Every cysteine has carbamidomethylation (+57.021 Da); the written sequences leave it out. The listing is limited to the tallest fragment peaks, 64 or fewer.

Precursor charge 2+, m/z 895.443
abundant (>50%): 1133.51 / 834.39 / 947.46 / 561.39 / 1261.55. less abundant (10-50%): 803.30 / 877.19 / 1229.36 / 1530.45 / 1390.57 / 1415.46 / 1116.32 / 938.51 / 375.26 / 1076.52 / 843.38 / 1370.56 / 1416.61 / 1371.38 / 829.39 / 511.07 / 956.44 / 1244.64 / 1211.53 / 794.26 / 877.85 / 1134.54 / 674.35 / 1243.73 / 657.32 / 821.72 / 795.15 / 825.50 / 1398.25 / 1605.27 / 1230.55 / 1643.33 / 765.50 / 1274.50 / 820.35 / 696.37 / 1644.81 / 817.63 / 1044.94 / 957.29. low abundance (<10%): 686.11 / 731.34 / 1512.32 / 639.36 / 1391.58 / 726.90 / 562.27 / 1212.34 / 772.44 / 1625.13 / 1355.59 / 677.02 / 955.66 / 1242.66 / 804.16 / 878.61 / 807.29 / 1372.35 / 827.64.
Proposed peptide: LASGAEQGELCIWDLK (confident, 99%)
Matched intensity: 55%
Cleavages seen: 11 of 15
Measured neutral mass: 1788.871 Da
Stretches of unproven order: L1-A2, S3-G4, D14-K16
Labelled peaks: y9 (1133.51), y6 (834.39), y7 (947.46), y4 (561.39), y10 (1261.55), y14(2+) (803.30), y11 (1390.57), b11 (1116.32), b10-18 (938.51), y3 (375.26), y8 (1076.52), b9 (843.38), b10 (956.44), b12-18 (1211.53), y9 iso1 (1134.54), y5 (674.35), b7 or y5-17 (657.32), b10 iso1 (957.29), y12(2+) (731.34), b7-18 (639.36), y11 iso1 (1391.58), y4 iso1 (562.27), b12-18 iso1 (1212.34)

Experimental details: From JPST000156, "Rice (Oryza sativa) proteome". The sample derives from Oryza sativa. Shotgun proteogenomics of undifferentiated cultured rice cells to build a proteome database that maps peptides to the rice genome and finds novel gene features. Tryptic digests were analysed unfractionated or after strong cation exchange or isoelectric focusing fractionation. Sample details: material: undifferentiated cultured cells; extract: tryptic digest. Cleavage enzyme: trypsin. Measured on LTQ Orbitrap. Fragment masses are of low resolution, good to about 0.5 m/z.